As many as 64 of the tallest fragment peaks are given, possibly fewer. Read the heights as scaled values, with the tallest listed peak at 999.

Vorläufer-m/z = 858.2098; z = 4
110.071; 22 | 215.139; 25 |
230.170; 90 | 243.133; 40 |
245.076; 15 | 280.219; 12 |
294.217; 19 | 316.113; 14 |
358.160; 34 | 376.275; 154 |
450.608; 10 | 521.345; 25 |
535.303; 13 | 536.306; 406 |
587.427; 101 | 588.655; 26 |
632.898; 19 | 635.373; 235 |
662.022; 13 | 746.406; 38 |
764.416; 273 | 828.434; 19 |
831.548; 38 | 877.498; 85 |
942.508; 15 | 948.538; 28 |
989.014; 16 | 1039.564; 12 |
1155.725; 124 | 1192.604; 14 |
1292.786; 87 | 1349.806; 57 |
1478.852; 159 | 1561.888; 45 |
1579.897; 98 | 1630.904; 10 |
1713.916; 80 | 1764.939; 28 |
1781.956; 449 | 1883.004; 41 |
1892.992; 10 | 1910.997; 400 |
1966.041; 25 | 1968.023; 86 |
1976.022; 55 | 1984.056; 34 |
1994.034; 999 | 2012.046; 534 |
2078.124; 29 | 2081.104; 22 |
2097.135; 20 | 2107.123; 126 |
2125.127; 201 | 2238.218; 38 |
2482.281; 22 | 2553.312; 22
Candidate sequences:
1. [TMT6plex]-K[TMT6plex]PFPINHGETSDETLLEDAIEVC[Carbamidomethyl]K[TMT6plex] [99%]
Explained intensity: 92% | Cleavages seen: 19 of 23 | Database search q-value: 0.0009
Matched peaks:
mz,ion
110.07,immonium H
215.14,int. TL
230.17,cleaved tag
243.13,int. LE
245.08,int. DE
294.22,b1²⁺
316.11,int. EDA
358.16,int. LED
376.28,y1
450.61,b8³⁺
521.35,b5²⁺
536.31,y2
587.43,b1
635.37,y3
746.41,y4-H2O
764.42,y4
831.55,b3
877.50,y5
948.54,y6
1155.73,b6
1192.60,y8
1292.79,b7
1349.81,b8
1478.85,b9
1561.89,b10-H2O
1579.90,b10
1764.94,b12-NH3
1781.96,b12
1883.00,a13
1892.99,b13-H2O
1911.00,b13
1984.06,a14
1994.03,b14-H2O
2012.05,b14
2097.14,a15
2107.12,b15-H2O
2125.13,b15
2238.22,b16
2482.28,b18
2553.31,b19

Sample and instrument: The sample was sourced from Homo sapiens. Experimental condition: strain: hiPSC-derived retinal pigment epithelium (from IMR-90 fibroblast iPSCs); material: cells. The proteins underwent trypsin digestion. Data were collected on Q Exactive. Fragment m/z values are singly charged equivalents where a charge could be assigned, and as recorded otherwise.